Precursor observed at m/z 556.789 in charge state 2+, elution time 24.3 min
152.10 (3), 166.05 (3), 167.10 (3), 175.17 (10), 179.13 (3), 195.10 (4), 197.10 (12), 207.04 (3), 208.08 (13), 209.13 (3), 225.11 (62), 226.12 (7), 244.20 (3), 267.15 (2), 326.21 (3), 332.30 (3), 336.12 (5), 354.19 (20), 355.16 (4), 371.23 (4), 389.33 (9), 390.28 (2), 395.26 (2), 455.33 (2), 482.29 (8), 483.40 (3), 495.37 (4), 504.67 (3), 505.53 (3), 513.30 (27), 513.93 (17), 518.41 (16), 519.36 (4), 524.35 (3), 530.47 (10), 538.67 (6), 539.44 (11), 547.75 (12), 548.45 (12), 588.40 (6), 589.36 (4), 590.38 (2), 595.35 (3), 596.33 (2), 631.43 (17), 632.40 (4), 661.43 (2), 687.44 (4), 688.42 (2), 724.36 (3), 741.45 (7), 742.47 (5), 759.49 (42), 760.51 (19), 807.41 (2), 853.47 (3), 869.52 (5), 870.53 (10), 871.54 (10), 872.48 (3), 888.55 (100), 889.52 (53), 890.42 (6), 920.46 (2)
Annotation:
* 175.17 = y1 +R
* 389.33 = y3 +TI
* 518.41 = y4 +E
* 631.43 = y5 +L
* 759.49 = y6 +Q
* 888.55 = y7 +E
* 513.30 = y8 2+ +H
* 225.11 = b2 +SH
* 354.19 = b3 +E
* 482.29 = b4 +Q
* 595.35 = b5 +L
* 724.36 = b6 +E
* 741.45 = y6-H2O
* 870.53 = y7-H2O
* 207.04 = b2-H2O
* 208.08 = b2-NH3
* 336.12 = b3-H2O
* 807.41 = b7-H2O
* 920.46 = b8-H2O
* 197.10 = a2
* 326.21 = a3
* 547.75 = prec-H2O 2+
* 355.16 = b3 isotope
* 390.28 = y3 isotope
* 483.40 = b4 isotope
* 519.36 = y4 isotope
* 632.40 = y5 isotope
* 760.51 = y6 isotope
* 889.52 = y7 isotope
Ranking:
1. SHEQLETIR (confidence 99%)
Modified residues: none | Elemental formula: C46H77N15O17 | Share of listed intensity explained: 74% | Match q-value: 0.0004 | Measured neutral mass: 1111.563 Da | Order not fixed by the main ion series: T7-I8

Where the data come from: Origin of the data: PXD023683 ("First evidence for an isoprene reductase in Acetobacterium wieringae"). Protease: trypsin. Which instrument and fragmentation? Orbitrap Fusion Lumos and HCD. Fragments were measured at unit resolution, so match them within 0.5 m/z.